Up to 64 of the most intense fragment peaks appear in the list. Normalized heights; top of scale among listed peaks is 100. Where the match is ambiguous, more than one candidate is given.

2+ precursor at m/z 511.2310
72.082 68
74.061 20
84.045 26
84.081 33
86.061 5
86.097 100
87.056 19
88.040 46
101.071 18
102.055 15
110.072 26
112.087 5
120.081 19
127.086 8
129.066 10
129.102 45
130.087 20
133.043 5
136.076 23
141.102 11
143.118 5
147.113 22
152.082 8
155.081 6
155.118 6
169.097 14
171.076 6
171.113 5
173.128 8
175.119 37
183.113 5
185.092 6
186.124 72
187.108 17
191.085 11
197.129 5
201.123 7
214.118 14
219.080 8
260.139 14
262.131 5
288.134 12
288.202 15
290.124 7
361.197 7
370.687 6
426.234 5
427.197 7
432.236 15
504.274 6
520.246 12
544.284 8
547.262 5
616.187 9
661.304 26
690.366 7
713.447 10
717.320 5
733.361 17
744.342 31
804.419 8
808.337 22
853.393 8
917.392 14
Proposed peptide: NVM(ox)NDAWR - confident
Mods: oxidation on M3
Calculated mass: 1020.4447 Da
Precursor error: +2.7 ppm
Species: Homo sapiens
Labelled peaks: 72.082 = V immonium | 87.056 = a1 | 88.040 = D immonium | 112.087 = R-NH3 immonium | 175.119 = y1 | 186.124 = a2 | 214.118 = b2 | 361.197 = y2 | 432.236 = y3 | 547.262 = y4 | 661.304 = y5 | 744.342 = y6-CH4SO | 808.337 = y6

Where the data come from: The sample derives from Homo sapiens. The proteins had been digested by trypsin. The instrument was Q Exactive Plus, and the fragmentation method was HCD.